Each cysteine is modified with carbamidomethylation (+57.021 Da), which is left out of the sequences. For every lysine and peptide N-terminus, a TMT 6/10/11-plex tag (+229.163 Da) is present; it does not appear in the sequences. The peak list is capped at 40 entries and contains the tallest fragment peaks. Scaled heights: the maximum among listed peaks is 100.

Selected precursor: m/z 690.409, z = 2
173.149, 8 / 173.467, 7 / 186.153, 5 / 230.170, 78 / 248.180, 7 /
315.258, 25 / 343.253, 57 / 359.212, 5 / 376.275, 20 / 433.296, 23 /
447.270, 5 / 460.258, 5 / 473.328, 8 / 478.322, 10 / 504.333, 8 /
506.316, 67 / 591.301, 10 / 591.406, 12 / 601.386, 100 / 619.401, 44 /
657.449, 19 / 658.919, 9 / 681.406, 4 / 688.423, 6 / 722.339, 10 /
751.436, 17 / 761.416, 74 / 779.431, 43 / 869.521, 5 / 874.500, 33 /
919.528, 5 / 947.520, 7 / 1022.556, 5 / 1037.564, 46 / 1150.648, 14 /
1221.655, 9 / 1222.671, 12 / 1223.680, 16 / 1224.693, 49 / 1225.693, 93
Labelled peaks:
y1 376.275
y2 433.296
y3 504.333
y4 601.386
y5 761.416
y6 874.500
y7 1037.564
b1 343.253
b2 506.316
b3 619.401
b4 779.431
b6 947.520
a1 315.258
a2 478.322
a3 591.406
a4 751.436
a6 919.528
precursor-18(2+) 681.406
cleaved tag 230.170
Top hit: LYICPAGK
Confidence: 99%
Theoretical neutral mass: 1378.8048 Da
Explained intensity: 69%
Bonds covered: 7 of 7
From protein: Methyltransferase-like protein (CTHT_0013910, G0S1K3)
Taxon: Chaetomium thermophilum
Precursor neutral mass: 1378.803 Da
Order not fixed by the main ion series: none

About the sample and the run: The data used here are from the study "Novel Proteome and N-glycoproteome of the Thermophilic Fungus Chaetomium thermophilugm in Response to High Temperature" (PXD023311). This one is from Thermochaetoides thermophila. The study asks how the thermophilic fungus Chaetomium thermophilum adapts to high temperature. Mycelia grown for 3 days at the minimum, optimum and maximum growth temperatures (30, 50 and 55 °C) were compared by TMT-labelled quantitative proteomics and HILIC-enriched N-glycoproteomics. Sample details: strain: CGMCC 3.17990; material: mycelium; medium: CCM medium; time: 3 days growth; temperature: 30, 50 and 55 °C mixed in one TMT set; fraction: 9. Proteolysis: trypsin. Recorded with HCD fragmentation (instrument: Q Exactive Plus).